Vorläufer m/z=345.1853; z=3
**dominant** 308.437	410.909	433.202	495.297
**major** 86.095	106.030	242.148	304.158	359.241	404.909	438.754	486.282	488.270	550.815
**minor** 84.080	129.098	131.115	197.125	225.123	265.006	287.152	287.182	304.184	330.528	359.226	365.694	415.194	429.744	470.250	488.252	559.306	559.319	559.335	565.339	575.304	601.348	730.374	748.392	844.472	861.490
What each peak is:
y2 304.158
y3 433.202
b4 488.270
b5 601.348
b6 730.374
b6²⁺ 365.694
y3-H2O 415.194
b2-NH3 287.152
b4-H2O 470.250
L/I immonium 86.095
Proposed sequence: FRPSLEER
Conf.: 0.90
Runners-up: none in contention
Formula: C45H72N14O14; Mass error: -1.1 ppm; Share of listed intensity explained: 27%; Cleavages seen: 3 of 7; Precursor neutral mass: 1032.534 Da; Order taken from the database: F1-S4, E7-R8

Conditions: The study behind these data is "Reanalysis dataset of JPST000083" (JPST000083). Organism(s): Homo sapiens. Recorded for this sample: strain: 414C2 induced pluripotent stem cell line; material: cells. Protein cleavage by trypsin. Mass spectrometer used: TripleTOF 5600.